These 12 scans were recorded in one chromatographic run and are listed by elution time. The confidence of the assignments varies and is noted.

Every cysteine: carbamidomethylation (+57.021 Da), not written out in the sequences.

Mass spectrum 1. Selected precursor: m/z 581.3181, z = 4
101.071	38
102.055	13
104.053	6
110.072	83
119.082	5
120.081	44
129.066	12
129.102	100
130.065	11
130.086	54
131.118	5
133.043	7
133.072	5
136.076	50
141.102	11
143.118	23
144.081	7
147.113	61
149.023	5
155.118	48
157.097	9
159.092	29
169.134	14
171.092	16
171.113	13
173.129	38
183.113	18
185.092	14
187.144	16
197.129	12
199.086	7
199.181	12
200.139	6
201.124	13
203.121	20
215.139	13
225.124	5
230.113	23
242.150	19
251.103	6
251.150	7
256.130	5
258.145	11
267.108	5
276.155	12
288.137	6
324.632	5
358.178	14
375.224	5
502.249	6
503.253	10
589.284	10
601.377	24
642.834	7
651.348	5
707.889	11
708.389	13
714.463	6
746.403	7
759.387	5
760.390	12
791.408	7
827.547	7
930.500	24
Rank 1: GATLSHHNIVNNSM[Oxidation]LIGQRLK as its M+3 isotope, 90%
Order not fixed by the main ion series: G1-A2, L4-M14, G17-L20
Fragment matches: 101.071 -> a2; 104.053 -> immonium M; 110.072 -> immonium H; 129.066 -> b2; 129.102 -> y1-H2O; 130.086 -> y1-NH3; 147.113 -> y1; 200.139 -> y3-NH3^2; 230.113 -> b3; 502.249 -> internal-HHNI; 503.253 -> internal-HHNI 13C; 601.377 -> y5; 714.463 -> y6; 827.547 -> y7

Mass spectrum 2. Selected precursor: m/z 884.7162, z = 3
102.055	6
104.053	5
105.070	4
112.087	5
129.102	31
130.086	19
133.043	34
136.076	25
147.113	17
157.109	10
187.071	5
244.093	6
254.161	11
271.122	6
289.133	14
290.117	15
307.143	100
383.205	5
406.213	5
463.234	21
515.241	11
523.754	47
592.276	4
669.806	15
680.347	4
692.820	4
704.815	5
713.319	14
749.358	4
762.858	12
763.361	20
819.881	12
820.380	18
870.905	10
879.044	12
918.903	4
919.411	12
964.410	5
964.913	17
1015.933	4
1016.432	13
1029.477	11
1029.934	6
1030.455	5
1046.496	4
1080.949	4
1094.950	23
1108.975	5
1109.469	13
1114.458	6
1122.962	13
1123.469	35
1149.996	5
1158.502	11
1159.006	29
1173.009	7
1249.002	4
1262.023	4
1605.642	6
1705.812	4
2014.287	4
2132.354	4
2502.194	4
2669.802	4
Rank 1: RPEGRTYADYESVNECMEGVCK as its M+2 isotope, 90%; alternatively RPEGRTYADYESVN[Deamidated]ECMEGVCK as its M+1 isotope, 10%
Order not fixed by the main ion series: R1-P2, G4-D9, Y10-E11, E15-C16
Fragment matches, taking the likeliest candidate: 102.055 -> immonium E; 104.053 -> immonium M; 112.087 -> immonium R-NH3; 129.102 -> y1-H2O; 130.086 -> y1-NH3; 133.043 -> immonium C(cam); 136.076 -> immonium Y; 147.113 -> y1; 187.071 -> internal-EG; 244.093 -> internal-NE; 254.161 -> b2; 289.133 -> y2-H2O; 290.117 -> y2-NH3; 307.143 -> y2; 383.205 -> b3; 406.213 -> y3; 463.234 -> y4; 515.241 -> b9-NH3^2; 523.754 -> b9^2; 592.276 -> y5; 669.806 -> b11^2; 680.347 -> b6-NH3; 704.815 -> b12-NH3^2; 713.319 -> b12^2; 762.858 -> b13^2; 763.361 -> b13^2 13C; 819.881 -> b14^2; 820.380 -> b14^2 13C; 964.410 -> b16^2; 964.913 -> b16^2 13C; 1029.477 -> b9-NH3; 1029.934 -> b17^2; 1046.496 -> b9; 1114.458 -> b19-NH3^2; 1122.962 -> b19^2; 1123.469 -> b19^2 13C

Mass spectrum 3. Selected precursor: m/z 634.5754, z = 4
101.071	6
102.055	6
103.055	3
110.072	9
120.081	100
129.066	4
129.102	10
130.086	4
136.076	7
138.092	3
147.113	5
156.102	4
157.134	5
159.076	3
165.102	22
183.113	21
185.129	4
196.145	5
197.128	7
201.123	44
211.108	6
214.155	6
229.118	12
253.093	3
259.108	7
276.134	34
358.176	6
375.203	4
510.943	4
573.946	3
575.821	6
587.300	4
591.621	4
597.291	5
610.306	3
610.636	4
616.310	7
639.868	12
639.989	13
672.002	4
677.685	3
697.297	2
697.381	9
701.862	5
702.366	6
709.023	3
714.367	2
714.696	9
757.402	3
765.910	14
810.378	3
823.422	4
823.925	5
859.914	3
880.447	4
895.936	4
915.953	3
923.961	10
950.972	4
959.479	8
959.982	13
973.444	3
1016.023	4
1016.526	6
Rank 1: EVFQIASNDHDAAINRYSRLSK as its M+1 isotope, 90%
Order not fixed by the main ion series: E1-V2, F3-Q4, A12-S21
Fragment matches: 101.071 -> immonium Q; 102.055 -> a1; 110.072 -> immonium H; 120.081 -> immonium F; 129.102 -> y1-H2O; 130.086 -> y1-NH3; 136.076 -> immonium Y; 147.113 -> y1; 157.134 -> internal-IA-CO; 159.076 -> internal-AS; 185.129 -> internal-IA; 201.123 -> a2; 211.108 -> b2-H2O; 229.118 -> b2; 253.093 -> internal-DH; 276.134 -> internal-FQ; 358.176 -> b3-H2O; 375.203 -> internal-VFQ; 510.943 -> y13^3; 587.300 -> y15^3; 616.310 -> y16^3; 639.868 -> y11^2; 639.989 -> y17^3; 677.685 -> y18^3; 697.381 -> y12^2; 765.910 -> y13^2; 823.422 -> y14^2; 823.925 -> y14^2 13C; 880.447 -> y15^2; 923.961 -> y16^2; 950.972 -> y17-NH3^2; 959.479 -> y17^2; 959.982 -> y17^2 13C; 1016.023 -> y18^2; 1016.526 -> y18^2 13C

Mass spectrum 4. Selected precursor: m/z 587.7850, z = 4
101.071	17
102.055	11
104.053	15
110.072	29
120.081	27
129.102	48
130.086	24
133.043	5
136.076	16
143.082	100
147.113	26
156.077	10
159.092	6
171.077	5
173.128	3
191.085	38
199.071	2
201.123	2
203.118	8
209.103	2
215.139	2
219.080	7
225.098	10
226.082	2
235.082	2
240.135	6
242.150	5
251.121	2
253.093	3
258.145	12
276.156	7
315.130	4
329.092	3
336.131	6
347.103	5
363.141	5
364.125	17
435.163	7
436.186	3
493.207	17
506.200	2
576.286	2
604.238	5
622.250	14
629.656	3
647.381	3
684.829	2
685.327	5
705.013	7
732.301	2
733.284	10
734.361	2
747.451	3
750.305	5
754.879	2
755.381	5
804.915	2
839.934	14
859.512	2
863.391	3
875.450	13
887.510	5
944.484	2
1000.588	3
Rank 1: SMQN[Deamidated]HAAVFRVGSVLQEGCEK, 80%; alternatively SMQ[Deamidated]NHAAVFRVGSVLQEGCEK, 10%; alternatively SMQNHAAVFRVGSVLQEGCEK as its M+1 isotope, 5%
Fragment matches, taking the likeliest candidate: 101.071 -> immonium Q; 102.055 -> immonium E; 104.053 -> immonium M; 110.072 -> immonium H; 120.081 -> immonium F; 129.102 -> y1-H2O; 130.086 -> y1-NH3; 133.043 -> immonium C(cam); 143.082 -> internal-AA; 147.113 -> y1; 191.085 -> a2; 209.103 -> internal-HA; 219.080 -> b2; 225.098 -> internal-N[Deamidated]H-CO; 242.150 -> internal-LQ; 253.093 -> internal-N[Deamidated]H; 258.145 -> y2-H2O; 276.156 -> y2; 315.130 -> internal-QEG; 329.092 -> internal-EGC-H2O; 347.103 -> internal-EGC; 436.186 -> y3; 493.207 -> y4; 604.238 -> y5-H2O; 622.250 -> y5; 629.656 -> y17^3; 684.829 -> b13-H2O^2; 732.301 -> y6-H2O; 733.284 -> y6-NH3; 734.361 -> b14-H2O^2; 750.305 -> y6; 754.879 -> y13^2; 839.934 -> y15^2; 863.391 -> y7; 875.450 -> y16^2

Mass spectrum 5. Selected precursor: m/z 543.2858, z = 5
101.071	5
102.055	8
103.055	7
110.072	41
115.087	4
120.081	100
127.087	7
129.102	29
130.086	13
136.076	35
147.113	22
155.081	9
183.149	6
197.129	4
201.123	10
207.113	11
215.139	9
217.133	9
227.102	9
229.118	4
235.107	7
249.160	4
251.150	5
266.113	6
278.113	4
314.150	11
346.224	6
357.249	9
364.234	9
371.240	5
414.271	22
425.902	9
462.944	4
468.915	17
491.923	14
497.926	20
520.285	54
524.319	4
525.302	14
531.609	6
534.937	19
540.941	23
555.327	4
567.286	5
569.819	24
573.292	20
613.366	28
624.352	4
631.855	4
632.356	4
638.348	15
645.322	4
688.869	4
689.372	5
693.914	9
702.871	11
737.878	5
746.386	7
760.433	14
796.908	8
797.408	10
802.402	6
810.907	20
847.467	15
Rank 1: EGRIRGAALDVHESEPFSFAQGPLK as its M+1 isotope, 99%
Order not fixed by the main ion series: E1-D10, A20-Q21, P23-L24
Fragment matches: 101.071 -> immonium Q; 102.055 -> a1; 110.072 -> immonium H; 120.081 -> immonium F; 127.087 -> internal-GP-CO; 129.102 -> y1-H2O; 130.086 -> y1-NH3; 147.113 -> y1; 155.081 -> internal-GP; 201.123 -> internal-LD-CO; 207.113 -> internal-FS-CO; 227.102 -> internal-EP; 229.118 -> internal-LD; 235.107 -> internal-FS; 357.249 -> y3; 414.271 -> y4; 425.902 -> b12^3; 468.915 -> b13^3; 497.926 -> b14^3; 520.285 -> b10^2; 525.302 -> y5-NH3; 540.941 -> b15^3; 569.819 -> b11^2; 573.292 -> b16^3; 613.366 -> y6; 638.348 -> b12^2; 702.871 -> b13^2; 737.878 -> b14-NH3^2; 746.386 -> b14^2; 760.433 -> y7; 802.402 -> b15-NH3^2; 810.907 -> b15^2; 847.467 -> y8

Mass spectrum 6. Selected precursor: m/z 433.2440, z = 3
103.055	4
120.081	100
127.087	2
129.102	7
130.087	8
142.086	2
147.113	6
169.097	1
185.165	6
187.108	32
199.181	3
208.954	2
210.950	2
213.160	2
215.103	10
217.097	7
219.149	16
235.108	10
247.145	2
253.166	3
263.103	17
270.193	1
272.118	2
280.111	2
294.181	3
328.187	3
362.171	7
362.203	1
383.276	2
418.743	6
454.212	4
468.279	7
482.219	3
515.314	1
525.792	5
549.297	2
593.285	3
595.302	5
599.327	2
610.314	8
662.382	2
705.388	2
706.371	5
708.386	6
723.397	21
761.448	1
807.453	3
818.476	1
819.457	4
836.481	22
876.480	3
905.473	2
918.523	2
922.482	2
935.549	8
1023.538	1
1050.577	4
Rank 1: VFDVIIRCFK as its M+1 isotope, 99%
Order not fixed by the main ion series: none
Fragment matches: 120.081 -> immonium F; 129.102 -> y1-H2O; 130.087 -> y1-NH3; 147.113 -> y1; 185.165 -> internal-VI-CO; 187.108 -> internal-DV-CO; 213.160 -> internal-VI; 215.103 -> internal-DV; 219.149 -> a2; 235.108 -> internal-FD-CO; 247.145 -> b2; 263.103 -> internal-FD; 270.193 -> internal-IR; 294.181 -> y2; 328.187 -> internal-DVI; 362.171 -> b3; 362.203 -> y5^2; 383.276 -> internal-IIR; 418.743 -> y6^2; 454.212 -> y3; 468.279 -> y7^2; 525.792 -> y8^2; 593.285 -> y4-NH3; 599.327 -> y9^2; 610.314 -> y4; 706.371 -> y5-NH3; 723.397 -> y5; 819.457 -> y6-NH3; 836.481 -> y6; 918.523 -> y7-NH3; 935.549 -> y7; 1050.577 -> y8

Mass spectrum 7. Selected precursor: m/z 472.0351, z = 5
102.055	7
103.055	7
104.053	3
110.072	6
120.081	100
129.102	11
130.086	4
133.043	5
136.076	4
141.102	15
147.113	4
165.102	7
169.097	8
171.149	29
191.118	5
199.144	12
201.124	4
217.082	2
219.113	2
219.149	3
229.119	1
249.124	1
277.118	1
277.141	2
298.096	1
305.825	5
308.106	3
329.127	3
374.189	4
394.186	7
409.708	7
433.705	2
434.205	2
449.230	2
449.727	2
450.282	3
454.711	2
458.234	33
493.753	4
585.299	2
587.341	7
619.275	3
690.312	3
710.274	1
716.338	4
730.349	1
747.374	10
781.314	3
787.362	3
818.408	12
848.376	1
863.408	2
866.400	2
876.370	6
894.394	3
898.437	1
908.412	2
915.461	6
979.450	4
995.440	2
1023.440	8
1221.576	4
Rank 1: VVFCMDRALEFAPACHRFK as its M+2 isotope, 99%
Order not fixed by the main ion series: F3-R7, L9-E10, R17-F18
Fragment matches: 102.055 -> immonium E; 104.053 -> immonium M; 110.072 -> immonium H; 120.081 -> immonium F; 129.102 -> y1-H2O; 130.086 -> y1-NH3; 133.043 -> immonium C(cam); 141.102 -> internal-AP-CO; 147.113 -> y1; 169.097 -> internal-AP; 171.149 -> a2; 191.118 -> internal-FA-CO; 199.144 -> b2; 219.113 -> internal-FA; 249.124 -> internal-EF-CO; 277.118 -> internal-EF; 298.096 -> internal-CH; 305.825 -> y7^3; 308.106 -> internal-FC; 329.127 -> internal-PAC; 374.189 -> y5^2; 409.708 -> y6^2; 450.282 -> y3; 454.711 -> b7^2; 458.234 -> y7^2; 493.753 -> y8^2; 587.341 -> y4; 619.275 -> b5-H2O; 730.349 -> y5-NH3; 747.374 -> y5; 818.408 -> y6; 898.437 -> y7-NH3; 908.412 -> b7; 915.461 -> y7; 979.450 -> b8; 1221.576 -> b10

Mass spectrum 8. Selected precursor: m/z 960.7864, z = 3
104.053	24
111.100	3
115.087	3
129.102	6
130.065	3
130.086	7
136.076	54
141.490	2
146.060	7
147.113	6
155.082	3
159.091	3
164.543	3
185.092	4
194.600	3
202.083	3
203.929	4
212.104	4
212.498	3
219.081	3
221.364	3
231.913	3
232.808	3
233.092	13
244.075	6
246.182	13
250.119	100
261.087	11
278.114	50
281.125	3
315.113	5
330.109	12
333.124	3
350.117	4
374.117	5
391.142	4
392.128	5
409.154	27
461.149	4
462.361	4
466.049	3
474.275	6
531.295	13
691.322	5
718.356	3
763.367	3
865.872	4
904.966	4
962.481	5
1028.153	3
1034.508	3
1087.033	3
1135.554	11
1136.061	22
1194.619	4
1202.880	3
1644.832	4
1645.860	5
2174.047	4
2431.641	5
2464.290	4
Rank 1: NYMSNPSYNYEIVN[Deamidated]RASLACGPMVK as its M+1 isotope, 75%; alternatively NYMSNPSYNYEIVNRASLACGPMVK as its M+2 isotope, 10%; alternatively NYMSNPSYN[Deamidated]YEIVNRASLACGPMVK as its M+1 isotope, 5%
Fragment matches, taking the likeliest candidate: 104.053 -> immonium M; 129.102 -> y1-H2O; 130.086 -> y1-NH3; 136.076 -> immonium Y; 147.113 -> y1; 155.082 -> internal-GP; 185.092 -> internal-PS; 202.083 -> internal-SN; 212.104 -> internal-NP; 219.081 -> internal-MS; 246.182 -> y2; 250.119 -> a2; 261.087 -> b2-NH3; 278.114 -> b2; 315.113 -> internal-CGP; 333.124 -> internal-MSN; 391.142 -> b3-H2O; 392.128 -> b3-NH3; 409.154 -> b3; 474.275 -> y4; 531.295 -> y5; 691.322 -> y6; 962.481 -> y9; 1034.508 -> y18-H2O^2; 1087.033 -> y19^2; 1135.554 -> y20^2; 1136.061 -> y20^2 13C

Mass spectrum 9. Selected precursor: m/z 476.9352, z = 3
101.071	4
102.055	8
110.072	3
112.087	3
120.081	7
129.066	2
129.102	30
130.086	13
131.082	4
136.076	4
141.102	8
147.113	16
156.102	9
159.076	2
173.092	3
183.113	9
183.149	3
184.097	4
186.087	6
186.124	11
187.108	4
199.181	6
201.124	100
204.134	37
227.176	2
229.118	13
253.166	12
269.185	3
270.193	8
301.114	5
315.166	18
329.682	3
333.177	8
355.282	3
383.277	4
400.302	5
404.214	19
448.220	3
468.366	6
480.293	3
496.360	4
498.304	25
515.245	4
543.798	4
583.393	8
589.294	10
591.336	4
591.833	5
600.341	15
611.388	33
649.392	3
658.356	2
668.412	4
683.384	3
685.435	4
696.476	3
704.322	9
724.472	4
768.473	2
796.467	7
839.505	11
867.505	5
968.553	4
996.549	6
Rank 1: DLLRLLDGQAEGK as its M+1 isotope, 99%
Order not fixed by the main ion series: D1-L2, G8-Q9
Fragment matches: 101.071 -> immonium Q; 102.055 -> immonium E; 112.087 -> immonium R-NH3; 129.102 -> y1-H2O; 130.086 -> y1-NH3; 147.113 -> y1; 186.087 -> internal-GQ; 186.124 -> y2-H2O; 187.108 -> y2-NH3; 199.181 -> internal-LL-CO; 201.124 -> a2; 204.134 -> y2; 227.176 -> internal-LL; 229.118 -> b2; 270.193 -> internal-LR; 301.114 -> internal-DGQ; 315.166 -> y3-H2O; 333.177 -> y3; 383.277 -> internal-LLR; 404.214 -> y4; 480.293 -> b4-H2O; 496.360 -> internal-LLRL; 498.304 -> b4; 515.245 -> y5-NH3; 543.798 -> y10^2; 583.393 -> a5; 589.294 -> y6; 591.336 -> y11-H2O^2; 591.833 -> y11-NH3^2; 600.341 -> y11^2; 611.388 -> b5; 696.476 -> a6; 704.322 -> y7; 724.472 -> b6; 839.505 -> b7

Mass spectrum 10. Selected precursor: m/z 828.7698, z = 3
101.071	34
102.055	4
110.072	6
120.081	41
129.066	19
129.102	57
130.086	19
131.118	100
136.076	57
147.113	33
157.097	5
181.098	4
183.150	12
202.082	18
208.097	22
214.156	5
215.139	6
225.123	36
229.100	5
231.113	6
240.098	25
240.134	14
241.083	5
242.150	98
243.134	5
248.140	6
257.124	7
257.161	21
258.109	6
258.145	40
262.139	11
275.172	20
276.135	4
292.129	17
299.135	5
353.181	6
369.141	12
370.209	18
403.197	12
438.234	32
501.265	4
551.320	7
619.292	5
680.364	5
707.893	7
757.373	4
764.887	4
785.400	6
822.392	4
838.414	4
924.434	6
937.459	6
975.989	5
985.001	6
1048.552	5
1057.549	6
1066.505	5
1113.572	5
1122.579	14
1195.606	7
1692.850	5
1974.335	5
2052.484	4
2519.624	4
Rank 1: LQQFFNERILKEEQELYQK as its M+1 isotope, 99%
Order not fixed by the main ion series: L1-Q2, F4-K11, E13-Q14
Fragment matches: 101.071 -> immonium Q; 102.055 -> immonium E; 120.081 -> immonium F; 129.102 -> y1-H2O; 130.086 -> y1-NH3; 136.076 -> immonium Y; 147.113 -> y1; 214.156 -> a2; 215.139 -> internal-EL-CO; 225.123 -> b2-NH3; 240.098 -> internal-EQ-H2O; 242.150 -> b2; 243.134 -> internal-EL; 248.140 -> internal-QF-CO; 257.124 -> internal-QQ; 257.161 -> y2-H2O; 258.109 -> internal-EQ; 258.145 -> y2-NH3; 275.172 -> y2; 276.135 -> internal-QF; 292.129 -> internal-YQ; 353.181 -> b3-NH3; 370.209 -> b3; 438.234 -> y3; 551.320 -> y4; 680.364 -> y5; 937.459 -> y7; 1048.552 -> y16-H2O^2; 1057.549 -> y16^2; 1066.505 -> y8

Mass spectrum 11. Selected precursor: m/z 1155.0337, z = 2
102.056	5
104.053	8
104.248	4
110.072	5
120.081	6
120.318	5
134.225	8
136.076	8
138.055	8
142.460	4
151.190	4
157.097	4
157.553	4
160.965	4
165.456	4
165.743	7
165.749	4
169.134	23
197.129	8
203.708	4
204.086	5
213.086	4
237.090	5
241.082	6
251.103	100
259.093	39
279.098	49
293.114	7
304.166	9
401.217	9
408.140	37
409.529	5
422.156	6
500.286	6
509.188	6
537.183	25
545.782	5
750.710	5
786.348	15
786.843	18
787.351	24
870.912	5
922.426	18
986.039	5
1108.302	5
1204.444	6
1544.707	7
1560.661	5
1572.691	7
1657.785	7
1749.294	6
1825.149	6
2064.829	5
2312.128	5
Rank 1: DYEEIGPSICRHNPVFGVMS as its M+2 isotope, 85%
Order not fixed by the main ion series: D1-Y2, G6-N13, P14-V18, M19-S20
Fragment matches: 102.056 -> immonium E; 104.053 -> immonium M; 110.072 -> immonium H; 120.081 -> immonium F; 136.076 -> immonium Y; 157.097 -> internal-GV; 169.134 -> internal-PV-CO; 197.129 -> internal-PV; 237.090 -> y2; 241.082 -> internal-EE-H2O; 251.103 -> a2; 259.093 -> internal-EE; 279.098 -> b2; 293.114 -> internal-YE; 304.166 -> internal-VFG; 401.217 -> internal-PVFG; 408.140 -> b3; 422.156 -> internal-YEE; 500.286 -> internal-PVFGV; 509.188 -> a4; 537.183 -> b4; 786.348 -> b13^2; 786.843 -> b13^2 13C; 787.351 -> b13^2 13C2; 1657.785 -> y15

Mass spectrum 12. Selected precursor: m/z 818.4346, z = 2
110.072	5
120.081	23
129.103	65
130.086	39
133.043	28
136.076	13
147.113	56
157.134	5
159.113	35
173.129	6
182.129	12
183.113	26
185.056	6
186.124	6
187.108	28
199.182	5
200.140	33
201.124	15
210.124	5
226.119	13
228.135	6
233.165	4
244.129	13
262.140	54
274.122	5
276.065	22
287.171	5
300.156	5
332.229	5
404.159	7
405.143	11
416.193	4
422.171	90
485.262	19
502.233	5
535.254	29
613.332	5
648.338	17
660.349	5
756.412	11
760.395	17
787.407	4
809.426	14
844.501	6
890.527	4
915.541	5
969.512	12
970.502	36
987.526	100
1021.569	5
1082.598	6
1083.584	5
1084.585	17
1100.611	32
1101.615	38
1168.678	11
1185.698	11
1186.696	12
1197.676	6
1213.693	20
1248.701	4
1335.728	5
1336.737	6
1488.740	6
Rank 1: QVFERLVDIICDK as its M+1 isotope, 99%
Order not fixed by the main ion series: Q1-V2, F3-R5, L6-D8
Fragment matches: 120.081 -> immonium F; 129.103 -> y1-H2O; 130.086 -> y1-NH3; 133.043 -> immonium C(cam); 147.113 -> y1; 200.140 -> a2; 210.124 -> b2-H2O; 228.135 -> b2; 244.129 -> y2-H2O; 262.140 -> y2; 274.122 -> internal-IC; 276.065 -> internal-CD; 404.159 -> y3-H2O; 405.143 -> y3-NH3; 422.171 -> y3; 485.262 -> b8-H2O^2; 502.233 -> internal-DIIC; 535.254 -> y4; 648.338 -> y5; 660.349 -> b5; 809.426 -> parent-NH3^2; 969.512 -> b8-H2O; 970.502 -> b8-NH3; 987.526 -> b8; 1082.598 -> b9-H2O; 1083.584 -> b9-NH3; 1084.585 -> b9-NH3 13C; 1100.611 -> b9; 1101.615 -> b9 13C; 1185.698 -> a10; 1186.696 -> a10 13C; 1213.693 -> b10; 1488.740 -> b12

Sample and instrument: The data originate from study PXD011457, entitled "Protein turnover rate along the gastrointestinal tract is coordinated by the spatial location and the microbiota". The biological source of the sample is Mus musculus. Sample details: fraction: SAX fraction pH 3. Protein cleavage by trypsin. Fragment ions were generated by HCD.